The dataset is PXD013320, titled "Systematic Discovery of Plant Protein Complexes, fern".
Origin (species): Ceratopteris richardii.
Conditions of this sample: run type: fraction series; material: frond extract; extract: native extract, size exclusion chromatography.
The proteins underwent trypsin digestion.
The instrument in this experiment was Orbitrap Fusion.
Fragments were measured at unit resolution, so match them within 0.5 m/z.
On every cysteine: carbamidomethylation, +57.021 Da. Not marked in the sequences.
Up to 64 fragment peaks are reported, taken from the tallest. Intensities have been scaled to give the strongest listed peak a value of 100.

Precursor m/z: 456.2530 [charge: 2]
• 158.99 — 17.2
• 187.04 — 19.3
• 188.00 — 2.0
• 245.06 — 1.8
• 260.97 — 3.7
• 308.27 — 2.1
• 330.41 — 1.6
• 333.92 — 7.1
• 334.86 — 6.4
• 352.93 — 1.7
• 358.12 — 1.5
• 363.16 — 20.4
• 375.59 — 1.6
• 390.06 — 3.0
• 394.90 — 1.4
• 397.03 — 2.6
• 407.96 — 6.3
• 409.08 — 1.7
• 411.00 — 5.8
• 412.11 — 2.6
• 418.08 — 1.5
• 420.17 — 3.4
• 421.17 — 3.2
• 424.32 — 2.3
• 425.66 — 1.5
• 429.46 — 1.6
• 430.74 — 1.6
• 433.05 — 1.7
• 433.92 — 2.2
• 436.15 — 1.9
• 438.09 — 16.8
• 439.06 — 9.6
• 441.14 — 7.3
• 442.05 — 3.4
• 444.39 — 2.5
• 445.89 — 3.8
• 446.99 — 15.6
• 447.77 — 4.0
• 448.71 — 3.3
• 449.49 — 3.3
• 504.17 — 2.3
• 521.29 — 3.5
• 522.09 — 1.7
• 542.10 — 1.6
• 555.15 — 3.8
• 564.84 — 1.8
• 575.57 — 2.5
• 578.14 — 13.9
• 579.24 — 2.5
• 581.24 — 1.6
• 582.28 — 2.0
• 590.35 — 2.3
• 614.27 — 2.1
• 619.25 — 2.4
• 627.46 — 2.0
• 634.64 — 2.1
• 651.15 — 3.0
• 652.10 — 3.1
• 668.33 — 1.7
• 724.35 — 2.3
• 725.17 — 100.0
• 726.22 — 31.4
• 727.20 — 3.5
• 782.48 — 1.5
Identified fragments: 158.99 = a2, 187.04 = b2, 260.97 = y3, 333.92 = b3, 363.16 = y7^2, 407.96 = y4, 409.08 = y4 isotope, 446.99 = p-H2O^2, 521.29 = y5, 578.14 = y6, 579.24 = y6 isotope, 651.15 = b6, 725.17 = y7, 726.22 = y7 isotope
Putative peptide: SVFGLFGGK (98%)
Mods: none
Molecular formula: C44H66N10O11
Bonds covered: 5 of 8
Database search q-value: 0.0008
From protein: Tetratricopeptide repeat protein (KP509_01G049500, A0A8T2VL00)
Organism: Ceratopteris richardii
Precursor neutral mass: 910.491 Da